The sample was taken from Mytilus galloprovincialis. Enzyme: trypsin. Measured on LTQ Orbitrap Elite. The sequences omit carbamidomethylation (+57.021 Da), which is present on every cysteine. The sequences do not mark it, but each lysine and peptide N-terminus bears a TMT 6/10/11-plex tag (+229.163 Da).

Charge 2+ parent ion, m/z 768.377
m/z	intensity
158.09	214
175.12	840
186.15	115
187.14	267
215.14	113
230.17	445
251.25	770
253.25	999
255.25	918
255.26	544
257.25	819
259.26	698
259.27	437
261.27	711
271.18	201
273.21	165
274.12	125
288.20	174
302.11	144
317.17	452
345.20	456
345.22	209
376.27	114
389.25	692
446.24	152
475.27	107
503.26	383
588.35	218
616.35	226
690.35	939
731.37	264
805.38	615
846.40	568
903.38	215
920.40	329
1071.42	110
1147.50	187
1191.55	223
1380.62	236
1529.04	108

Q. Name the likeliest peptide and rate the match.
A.
- DTGIN(deam)DWDTLR: very high, 99%

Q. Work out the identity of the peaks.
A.
* 690.35 = y5
* 175.12 = y1
* 389.25 = y3
* 805.38 = y6
* 846.40 = b6
* 345.20 = b1
* 230.17 = whole tag
* 503.26 = b3
* 920.40 = y7
* 187.14 = int TL-CO
* 731.37 = b5
* 616.35 = b4
* 1191.55 = y10
* 588.35 = a4
* 903.38 = y7-NH3
* 158.09 = y1-NH3
* 271.18 = y2-NH3
* 1147.50 = b8
* 288.20 = y2
* 446.24 = b2
* 302.11 = int DW
* 274.12 = int DW-CO
* 215.14 = int TL
* 475.27 = a3

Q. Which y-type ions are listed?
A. y1, y2, y3, y5, y6, y7 and y10.